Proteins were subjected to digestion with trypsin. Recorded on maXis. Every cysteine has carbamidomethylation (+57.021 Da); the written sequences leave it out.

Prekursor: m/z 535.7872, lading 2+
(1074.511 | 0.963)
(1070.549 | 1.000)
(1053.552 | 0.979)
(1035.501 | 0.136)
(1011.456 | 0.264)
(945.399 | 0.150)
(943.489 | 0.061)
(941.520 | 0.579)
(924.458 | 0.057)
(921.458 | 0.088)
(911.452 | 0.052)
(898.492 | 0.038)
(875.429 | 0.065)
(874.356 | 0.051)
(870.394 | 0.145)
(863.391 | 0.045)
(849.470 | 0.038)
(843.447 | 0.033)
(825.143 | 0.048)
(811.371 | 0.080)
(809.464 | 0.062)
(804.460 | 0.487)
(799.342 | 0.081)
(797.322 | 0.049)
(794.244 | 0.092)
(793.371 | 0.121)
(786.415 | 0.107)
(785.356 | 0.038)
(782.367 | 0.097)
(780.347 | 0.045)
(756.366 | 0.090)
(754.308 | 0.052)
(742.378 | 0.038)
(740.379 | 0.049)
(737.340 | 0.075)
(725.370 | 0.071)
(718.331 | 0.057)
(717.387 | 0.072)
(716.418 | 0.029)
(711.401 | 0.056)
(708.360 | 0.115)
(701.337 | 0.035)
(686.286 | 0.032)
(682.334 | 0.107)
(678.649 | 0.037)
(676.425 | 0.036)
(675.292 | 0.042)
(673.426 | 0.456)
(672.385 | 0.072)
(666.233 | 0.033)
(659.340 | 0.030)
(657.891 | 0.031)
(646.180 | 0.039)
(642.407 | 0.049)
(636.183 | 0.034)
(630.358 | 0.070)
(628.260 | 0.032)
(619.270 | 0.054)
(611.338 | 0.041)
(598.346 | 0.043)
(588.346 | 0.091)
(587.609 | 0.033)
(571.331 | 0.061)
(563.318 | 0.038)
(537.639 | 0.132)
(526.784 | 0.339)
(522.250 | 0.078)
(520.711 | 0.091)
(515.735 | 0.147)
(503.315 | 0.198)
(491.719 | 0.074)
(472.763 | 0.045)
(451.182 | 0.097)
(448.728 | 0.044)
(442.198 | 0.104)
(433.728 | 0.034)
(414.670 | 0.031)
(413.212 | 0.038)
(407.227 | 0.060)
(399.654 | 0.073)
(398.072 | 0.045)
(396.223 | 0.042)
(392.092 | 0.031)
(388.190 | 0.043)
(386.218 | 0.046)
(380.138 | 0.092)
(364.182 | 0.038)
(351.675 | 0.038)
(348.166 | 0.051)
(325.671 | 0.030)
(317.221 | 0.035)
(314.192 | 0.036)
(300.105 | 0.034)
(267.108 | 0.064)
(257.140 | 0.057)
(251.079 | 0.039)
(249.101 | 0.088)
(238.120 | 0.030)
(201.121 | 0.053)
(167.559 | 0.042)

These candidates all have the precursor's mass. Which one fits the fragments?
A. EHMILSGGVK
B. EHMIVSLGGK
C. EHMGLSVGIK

(C)

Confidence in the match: confident, 99%
Ion assignments: 941.520 y9, 804.460 y8, 673.426 y7, 526.784 p-H2O++, 503.315 y5, 793.371 b8-H2O, 380.138 b3-H2O, 249.101 b2-H2O, 811.371 b8, 267.108 b2, 924.458 b9, 317.221 y3